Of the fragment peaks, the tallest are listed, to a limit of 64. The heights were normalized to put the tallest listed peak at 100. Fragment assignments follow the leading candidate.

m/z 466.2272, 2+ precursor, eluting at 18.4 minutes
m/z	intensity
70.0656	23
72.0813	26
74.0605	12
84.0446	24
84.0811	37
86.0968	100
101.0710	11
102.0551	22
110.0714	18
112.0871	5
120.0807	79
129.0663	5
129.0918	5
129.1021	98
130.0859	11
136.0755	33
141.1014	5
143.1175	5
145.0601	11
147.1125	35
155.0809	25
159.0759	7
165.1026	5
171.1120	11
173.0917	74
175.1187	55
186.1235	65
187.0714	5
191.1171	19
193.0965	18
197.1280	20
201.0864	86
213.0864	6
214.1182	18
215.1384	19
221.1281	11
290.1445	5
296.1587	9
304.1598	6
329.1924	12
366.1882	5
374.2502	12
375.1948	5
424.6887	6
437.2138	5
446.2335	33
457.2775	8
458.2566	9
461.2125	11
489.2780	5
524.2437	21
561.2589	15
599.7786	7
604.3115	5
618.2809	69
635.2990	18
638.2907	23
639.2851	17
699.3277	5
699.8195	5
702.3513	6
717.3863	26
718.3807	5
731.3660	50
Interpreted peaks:
y1+ +R	175.12
y2+ +E	304.16
y3+ +A	375.19
y4+ +A	446.23
y5+ +D	561.26
y6+ +G	618.28
y7+ +L	731.37
y7++	366.19
b2+ +AE	201.09
b3-H2O+	296.16
a2+	173.09
immonium E-H2O	84.04
immonium L/I	86.10
immonium E	102.06
immonium R-NH3	112.09
Assignment: AELGDAAER
Reliability: 0.99
PTMs: none
Calculated mass: 930.4407 Da
Precursor error: -0.9 ppm
Matched intensity: 40%
Residues whose order the peaks leave open: A1-E2

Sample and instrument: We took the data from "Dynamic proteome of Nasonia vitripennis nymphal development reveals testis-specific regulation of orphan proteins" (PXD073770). The sample is from Nasonia vitripennis. Proteolysis: trypsin. Acquisition was done on Q Exactive HF.